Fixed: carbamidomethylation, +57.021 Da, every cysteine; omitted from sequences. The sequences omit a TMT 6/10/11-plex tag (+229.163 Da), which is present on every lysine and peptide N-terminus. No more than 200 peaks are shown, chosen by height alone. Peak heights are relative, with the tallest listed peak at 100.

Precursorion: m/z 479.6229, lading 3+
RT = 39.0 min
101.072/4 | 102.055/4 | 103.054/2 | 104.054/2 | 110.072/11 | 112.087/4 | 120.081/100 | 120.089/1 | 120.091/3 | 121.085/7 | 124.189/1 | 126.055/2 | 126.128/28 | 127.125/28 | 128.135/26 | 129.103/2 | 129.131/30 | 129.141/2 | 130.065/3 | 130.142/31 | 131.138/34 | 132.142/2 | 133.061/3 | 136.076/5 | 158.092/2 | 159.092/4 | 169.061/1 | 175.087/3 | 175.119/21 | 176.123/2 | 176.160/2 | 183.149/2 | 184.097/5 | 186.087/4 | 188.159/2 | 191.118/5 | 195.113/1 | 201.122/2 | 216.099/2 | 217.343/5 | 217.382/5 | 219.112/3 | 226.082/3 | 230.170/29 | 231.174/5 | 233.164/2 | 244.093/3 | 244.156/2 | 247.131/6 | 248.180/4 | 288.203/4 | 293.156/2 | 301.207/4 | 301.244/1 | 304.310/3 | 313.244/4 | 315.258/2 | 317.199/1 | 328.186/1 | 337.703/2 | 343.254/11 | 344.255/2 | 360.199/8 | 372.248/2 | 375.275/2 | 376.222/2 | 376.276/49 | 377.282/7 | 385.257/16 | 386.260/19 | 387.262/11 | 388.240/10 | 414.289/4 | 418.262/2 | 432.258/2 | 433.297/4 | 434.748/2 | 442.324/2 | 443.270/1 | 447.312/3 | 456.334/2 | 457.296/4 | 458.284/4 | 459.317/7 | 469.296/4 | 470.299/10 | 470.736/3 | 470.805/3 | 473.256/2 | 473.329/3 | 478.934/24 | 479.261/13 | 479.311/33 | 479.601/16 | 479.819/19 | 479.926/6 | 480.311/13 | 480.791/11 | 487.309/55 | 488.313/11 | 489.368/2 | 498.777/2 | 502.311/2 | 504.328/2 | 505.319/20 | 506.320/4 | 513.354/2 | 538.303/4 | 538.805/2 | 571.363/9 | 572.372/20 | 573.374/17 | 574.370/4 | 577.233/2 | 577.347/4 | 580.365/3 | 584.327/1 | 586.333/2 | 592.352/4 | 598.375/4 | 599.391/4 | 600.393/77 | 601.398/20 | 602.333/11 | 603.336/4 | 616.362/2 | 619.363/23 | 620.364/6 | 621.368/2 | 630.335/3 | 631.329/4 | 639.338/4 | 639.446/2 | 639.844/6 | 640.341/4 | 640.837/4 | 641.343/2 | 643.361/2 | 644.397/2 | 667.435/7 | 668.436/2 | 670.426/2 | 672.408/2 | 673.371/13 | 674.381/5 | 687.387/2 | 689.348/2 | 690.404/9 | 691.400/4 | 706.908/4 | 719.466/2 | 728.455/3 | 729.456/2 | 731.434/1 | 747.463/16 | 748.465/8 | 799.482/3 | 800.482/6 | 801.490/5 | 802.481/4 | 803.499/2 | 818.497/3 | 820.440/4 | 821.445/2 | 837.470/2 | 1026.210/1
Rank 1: ASVLFANEK
Conf.: 0.99
Modifications: only the fixed ones; Precursor mass error: +2.0 ppm; Intensity explained: 57%; Bonds covered: 8 of 8; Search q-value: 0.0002; Protein match: Cell division cycle protein 27 homolog (Cdc27, Q4V8A2); Residues: 710-718; Measured neutral mass: 1435.847 Da; Order taken from the database: none
Annotation: Imm-F (120.08), b4 (600.39), b3 (487.31), y1 (376.28), reporter (131.14), reporter (130.14), reporter (129.13), intact tag (230.17), reporter (127.13), reporter (126.13), reporter (128.14), y3 (619.36), y2 (505.32), b4 isotope (601.40), b5 (747.46), y4-NH3 (673.37), b3 isotope (488.31), y3-NH3 (602.33), b2 (388.24), y4 (690.40), b5 isotope (748.47), a3 (459.32), Imm-F isotope (121.09), y1 isotope (377.28), y3 isotope (620.36), b6-H2O (800.48), b6-H2O isotope (801.49), y4-NH3 isotope (674.38), intact tag isotope (231.17), internal FA-CO (191.12), y5-NH3 (820.44), b3-H2O (469.30), y2 isotope (506.32), internal AN (186.09), Imm-E (102.06), b1 (301.21), y3-NH3 isotope (603.34), b6 (818.50), internal FA (219.11), internal NE (244.09), internal NE-H2O (226.08), y5 (837.47), y2-H2O^2 (244.16), y5-NH3 isotope (821.45), y3 2nd isotope (621.37), reporter (129.14), internal AN-CO (158.09), a5 (719.47), reporter isotope (132.14), internal NE-CO (216.10)

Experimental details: Species: Rattus norvegicus. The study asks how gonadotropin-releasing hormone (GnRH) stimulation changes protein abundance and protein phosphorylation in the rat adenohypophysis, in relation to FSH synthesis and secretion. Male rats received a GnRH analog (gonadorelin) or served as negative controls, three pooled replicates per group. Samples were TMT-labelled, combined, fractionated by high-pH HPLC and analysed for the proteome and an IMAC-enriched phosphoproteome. Protease: trypsin. Note that the data were acquired on Q Exactive HF with HCD fragmentation.